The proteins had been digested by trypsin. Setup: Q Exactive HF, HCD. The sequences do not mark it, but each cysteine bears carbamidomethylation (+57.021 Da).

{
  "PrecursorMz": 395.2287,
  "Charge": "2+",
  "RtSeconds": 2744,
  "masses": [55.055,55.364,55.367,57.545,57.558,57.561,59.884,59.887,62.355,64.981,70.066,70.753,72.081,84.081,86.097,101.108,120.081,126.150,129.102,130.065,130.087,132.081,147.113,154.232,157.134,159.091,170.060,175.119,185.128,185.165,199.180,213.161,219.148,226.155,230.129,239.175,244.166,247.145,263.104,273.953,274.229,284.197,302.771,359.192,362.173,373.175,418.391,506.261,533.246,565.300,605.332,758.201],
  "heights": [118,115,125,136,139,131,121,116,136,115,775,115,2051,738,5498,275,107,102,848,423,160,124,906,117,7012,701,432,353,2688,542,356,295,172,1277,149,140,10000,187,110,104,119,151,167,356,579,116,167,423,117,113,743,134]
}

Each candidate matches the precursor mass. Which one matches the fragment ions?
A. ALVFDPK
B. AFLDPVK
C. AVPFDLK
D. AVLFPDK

A = ALVFDPK.

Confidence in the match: 99%
Fragment ions: Imm-P 70.066, Imm-V 72.081, Imm-K-NH3 84.081, Imm-L/I 86.097, Imm-K 101.108, Imm-F 120.081, y1-H2O 129.102, y1-NH3 130.087, y1 147.113, a2 157.134, b2 185.128, LV-CO internal 185.165, LV internal 213.161, VF-CO internal 219.148, y2-H2O 226.155, y2 244.166, VF internal 247.145, FD internal 263.104, b3 284.197, y3 359.192, VFD internal 362.173, y4 506.261, y5 605.332